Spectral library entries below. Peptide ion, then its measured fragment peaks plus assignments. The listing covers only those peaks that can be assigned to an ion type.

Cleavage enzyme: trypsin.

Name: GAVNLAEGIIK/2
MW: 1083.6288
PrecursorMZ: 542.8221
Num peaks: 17
147.11 20 y1
200.14 13 a3
214.12 26 int(VN)
228.13 29 b3
258.11 7 int(AEG)
260.20 27 y2
285.16 8 int(AVN)
300.15 8 int(EGI)
371.19 17 int(LAEG)
430.30 25 y4
559.34 35 y5
630.38 100 y6
743.47 60 y7
840.48 26 y8-NH3
857.51 100 y8
939.55 8 y9-NH3
956.58 15 y9
How sure: almost certain

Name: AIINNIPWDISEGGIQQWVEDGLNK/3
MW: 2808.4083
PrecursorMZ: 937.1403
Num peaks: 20
147.11 32 y1
159.09 46 immonium W
261.15 51 y2
342.18 42 int(INN)
399.17 89 int(PWD)
431.26 43 y4
512.25 36 int(IPWD)
526.30 75 b5
546.29 37 y5
622.36 41 b6-NH3
639.39 81 b6
675.33 93 y6
774.40 94 y7
960.48 100 y8
1071.51 34 y9-NH3
1088.54 57 y9
1199.57 47 y21++
1216.60 62 y10
1443.73 42 y13
2171.04 35 y19
How sure: almost certain